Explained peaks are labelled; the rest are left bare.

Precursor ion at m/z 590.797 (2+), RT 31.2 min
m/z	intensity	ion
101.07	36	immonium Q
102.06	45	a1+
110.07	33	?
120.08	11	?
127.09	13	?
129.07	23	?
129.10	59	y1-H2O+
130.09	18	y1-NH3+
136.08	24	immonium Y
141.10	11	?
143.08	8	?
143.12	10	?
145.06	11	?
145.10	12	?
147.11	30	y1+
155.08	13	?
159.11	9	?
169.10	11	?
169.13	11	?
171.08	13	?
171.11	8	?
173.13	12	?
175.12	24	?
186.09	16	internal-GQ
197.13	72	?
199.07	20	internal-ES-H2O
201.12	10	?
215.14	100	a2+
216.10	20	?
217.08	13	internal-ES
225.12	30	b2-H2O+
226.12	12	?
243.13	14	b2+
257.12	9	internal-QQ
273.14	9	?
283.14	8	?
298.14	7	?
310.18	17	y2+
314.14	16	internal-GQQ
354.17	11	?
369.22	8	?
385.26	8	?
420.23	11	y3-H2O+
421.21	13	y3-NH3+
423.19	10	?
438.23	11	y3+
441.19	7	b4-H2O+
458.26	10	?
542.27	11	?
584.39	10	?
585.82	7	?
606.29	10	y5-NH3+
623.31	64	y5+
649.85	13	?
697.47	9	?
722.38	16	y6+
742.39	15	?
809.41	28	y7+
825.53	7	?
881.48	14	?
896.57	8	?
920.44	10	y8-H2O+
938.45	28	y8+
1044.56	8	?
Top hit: EIESVGQQYK - confident
Modified residues: none
Molecular formula: C51H81N13O19
Theoretical neutral mass: 1179.5772 Da
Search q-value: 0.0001
Protein: Aspartate--tRNA ligase, cytoplasmic (AspRS, Q9XYM1)
Position in protein: 354-363
Protein's organism: Drosophila melanogaster
Observed mass: 1179.579 Da
Residues the ladder does not order: E1-I2, G6-Q7

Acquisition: The sample was prepared from Drosophila melanogaster. Proteolytic enzyme: trypsin. The fragmentation method was HCD, and the measurements were made on Q Exactive.